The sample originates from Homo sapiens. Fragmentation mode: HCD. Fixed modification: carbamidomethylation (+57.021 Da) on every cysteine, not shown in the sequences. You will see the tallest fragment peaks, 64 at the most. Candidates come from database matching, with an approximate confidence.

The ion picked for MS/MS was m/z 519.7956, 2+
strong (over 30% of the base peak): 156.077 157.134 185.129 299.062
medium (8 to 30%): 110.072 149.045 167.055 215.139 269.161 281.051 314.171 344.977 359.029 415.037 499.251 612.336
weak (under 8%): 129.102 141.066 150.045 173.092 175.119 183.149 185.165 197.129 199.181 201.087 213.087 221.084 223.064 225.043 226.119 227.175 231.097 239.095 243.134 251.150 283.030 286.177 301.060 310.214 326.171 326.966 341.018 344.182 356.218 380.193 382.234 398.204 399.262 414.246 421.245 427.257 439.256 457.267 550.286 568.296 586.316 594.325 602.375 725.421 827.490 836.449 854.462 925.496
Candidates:
* IAELLTELH, 99%
Modified residues: none
Calculated mass: 1037.5757 Da
Bonds covered: 8 of 8
Organism: Homo sapiens
Measured neutral mass: 1037.577 Da
Stretches of unproven order: none
Fragment assignments:
185.129  b2
156.077  y1
157.134  a2
314.171  b3
269.161  y2
499.251  y4
612.336  y5
110.072  imm H
215.139  int. LT
201.087  int. AE
398.204  y3
725.421  y6
854.462  y7
197.129  int. LT-H2O
925.496  y8
344.182  int. LTE
380.193  y3-H2O
243.134  int. EL
457.267  int. ELLT
231.097  int. TE
836.449  y7-H2O
594.325  y5-H2O
326.171  int. LTE-H2O
427.257  b4
227.175  int. LL
251.150  y2-H2O
286.177  a3
173.092  int. AE-CO
356.218  int. ELL
399.262  a4
199.181  int. LL-CO
213.087  int. TE-H2O